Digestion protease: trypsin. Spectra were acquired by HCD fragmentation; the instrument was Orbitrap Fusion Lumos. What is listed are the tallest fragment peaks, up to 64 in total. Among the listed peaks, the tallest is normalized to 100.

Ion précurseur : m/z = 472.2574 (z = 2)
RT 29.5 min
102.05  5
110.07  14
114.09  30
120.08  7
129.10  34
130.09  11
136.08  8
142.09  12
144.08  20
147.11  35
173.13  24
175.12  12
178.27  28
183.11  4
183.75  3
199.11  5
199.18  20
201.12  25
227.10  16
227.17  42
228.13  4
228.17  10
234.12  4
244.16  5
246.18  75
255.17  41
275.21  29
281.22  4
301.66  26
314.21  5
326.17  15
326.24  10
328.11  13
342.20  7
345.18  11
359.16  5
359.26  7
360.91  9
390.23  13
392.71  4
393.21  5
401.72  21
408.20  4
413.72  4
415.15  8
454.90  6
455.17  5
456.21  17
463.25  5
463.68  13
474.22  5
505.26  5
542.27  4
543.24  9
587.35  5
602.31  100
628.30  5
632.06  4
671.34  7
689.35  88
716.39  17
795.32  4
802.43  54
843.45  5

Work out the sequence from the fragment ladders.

In neutral form, the 2+ precursor at m/z 472.2574 has a mass of 942.500 Da.

y ladder (C-terminus first), start = water + proton (19.018):
y1 147.11: +128.09 = K
y2 275.21: +128.10 = K
y3 390.23: +115.02 = D
y4 505.26: +115.03 = D
y5 602.31: +97.05 = P
y6 689.35: +87.04 = S
y7 802.43: +113.08 = L/I
From: last y ion; to: whole peptide (MH+); difference: 141.08 = V with the terminal +42.01

Beginning at a proton (1.007), read the b ions from the N-terminus:
b1 142.09: +141.08 = V with the terminal +42.01
b2 255.17: +113.08 = L/I
b3 342.20: +87.03 = S

matched_peptide = [Acetyl]-VLSPDDKK; calculated_mass = 942.502 Da. Telling L from I takes more than these masses.

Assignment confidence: very strong, 99%
Assignments: 114.09 -> a1, 129.10 -> y1-H2O, 130.09 -> y1-NH3, 142.09 -> b1, 147.11 -> y1, 173.13 -> int LS-CO, 183.11 -> int LS-H2O, 201.12 -> int LS, 227.17 -> a2, 255.17 -> b2, 275.21 -> y2, 301.66 -> y5^2+, 314.21 -> a3, 328.11 -> int PDD, 342.20 -> b3, 345.18 -> y6^2+, 359.16 -> int DDK, 390.23 -> y3, 392.71 -> y7-H2O^2+, 393.21 -> y7-H2O^2+ 13C, 401.72 -> y7^2+, 415.15 -> int SPDD, 456.21 -> int PDDK, 463.25 -> p-H2O^2+, 505.26 -> y4, 602.31 -> y5, 671.34 -> y6-H2O, 689.35 -> y6, 802.43 -> y7